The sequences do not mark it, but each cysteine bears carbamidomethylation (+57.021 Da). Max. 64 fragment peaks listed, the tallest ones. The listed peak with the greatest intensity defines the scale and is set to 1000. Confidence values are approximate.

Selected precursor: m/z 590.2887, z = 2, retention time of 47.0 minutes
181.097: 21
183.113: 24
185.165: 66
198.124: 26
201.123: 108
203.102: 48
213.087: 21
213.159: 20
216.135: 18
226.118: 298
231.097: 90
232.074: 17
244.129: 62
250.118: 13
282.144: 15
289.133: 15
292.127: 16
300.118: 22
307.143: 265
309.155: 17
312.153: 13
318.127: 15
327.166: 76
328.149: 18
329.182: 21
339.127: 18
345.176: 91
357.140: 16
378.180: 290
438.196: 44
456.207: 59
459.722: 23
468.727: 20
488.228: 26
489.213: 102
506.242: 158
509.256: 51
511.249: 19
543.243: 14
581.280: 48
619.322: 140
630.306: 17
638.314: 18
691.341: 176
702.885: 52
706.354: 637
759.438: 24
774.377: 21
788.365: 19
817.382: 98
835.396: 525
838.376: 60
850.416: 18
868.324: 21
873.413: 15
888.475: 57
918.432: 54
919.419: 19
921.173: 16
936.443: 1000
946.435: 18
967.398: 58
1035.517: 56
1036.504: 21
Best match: GSVTESIQACK [tentative]; or GSVTESLQACK [tentative]
Leucine and isoleucine cannot be told apart here.
Neutral mass: 1178.563 Da
Interpreted peaks under the best match: y2 at 307.143 | y3 at 378.180 | y4 at 506.242 | y5 at 619.322 | y6 at 706.354 | y7 at 835.396 | y8 at 936.443 | y8++ at 468.727 | y9 at 1035.517 | b3 at 244.129 | b4 at 345.176 | y2-H2O at 289.133 | y4-H2O at 488.228 | y4-NH3 at 489.213 | y7-H2O at 817.382 | y8-H2O at 918.432 | y8-NH3 at 919.419 | y8-H2O++ at 459.722 | y9-H2O++ at 509.256 | b3-H2O at 226.118 | b4-H2O at 327.166 | b5-H2O at 456.207 | b6-H2O at 543.243 | a3 at 216.135 | prec-H2O++ at 581.280 | int(VT-H2O) at 183.113 | int(VT) at 201.123 | int(TE-CO) at 203.102 | int(TE-H2O) at 213.087 | int(TE) at 231.097 | int(AC) at 232.074 | int(TES-H2O) at 300.118 | int(TES) at 318.127 | int(SIQ) at 329.182

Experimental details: Species sampled: Homo sapiens. The sample: material: cell lysate tryptic digest; method: 1D RP UHPLC-MS/MS, 480 min gradient. The fragments were produced by HCD.